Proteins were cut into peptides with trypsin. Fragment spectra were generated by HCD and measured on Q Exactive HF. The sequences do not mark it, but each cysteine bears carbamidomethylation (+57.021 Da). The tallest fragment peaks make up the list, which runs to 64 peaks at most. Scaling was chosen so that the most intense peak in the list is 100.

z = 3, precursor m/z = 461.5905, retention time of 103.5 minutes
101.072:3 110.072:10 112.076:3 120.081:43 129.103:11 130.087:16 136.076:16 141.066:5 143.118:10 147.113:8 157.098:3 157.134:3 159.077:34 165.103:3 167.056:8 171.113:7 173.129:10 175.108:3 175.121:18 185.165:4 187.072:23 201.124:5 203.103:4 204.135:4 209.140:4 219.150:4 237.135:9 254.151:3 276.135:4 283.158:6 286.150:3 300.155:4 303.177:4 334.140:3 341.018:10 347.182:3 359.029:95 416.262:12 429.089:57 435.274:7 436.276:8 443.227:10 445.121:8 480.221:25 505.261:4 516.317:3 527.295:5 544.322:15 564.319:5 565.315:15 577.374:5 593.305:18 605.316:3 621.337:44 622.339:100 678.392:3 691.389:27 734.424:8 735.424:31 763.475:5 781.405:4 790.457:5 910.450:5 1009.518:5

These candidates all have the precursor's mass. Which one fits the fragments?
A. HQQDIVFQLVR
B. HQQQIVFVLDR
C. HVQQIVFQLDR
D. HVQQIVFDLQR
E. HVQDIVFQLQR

E, namely HVQDIVFQLQR. The number of matched b and y ions is 1 for A, 1 for B, 2 for C, 4 for D and 9 for E.

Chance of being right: 99%
What each peak is:
101.072,Imm-Q
110.072,Imm-H
120.081,Imm-F
175.121,y1
209.140,a2
237.135,b2
286.150,y2-NH3
303.177,y2
347.182,b3-H2O
416.262,y3
480.221,b4
527.295,y4-NH3
544.322,y4
593.305,b5
691.389,y5
790.457,y6
Further peaks fit a co-eluting peptide: DAIGEFIR, charge 2, m/z 460.75; its peaks: b2 187.072, b3 300.155, y3 435.274, y4 564.319, y5 621.337, y6 734.424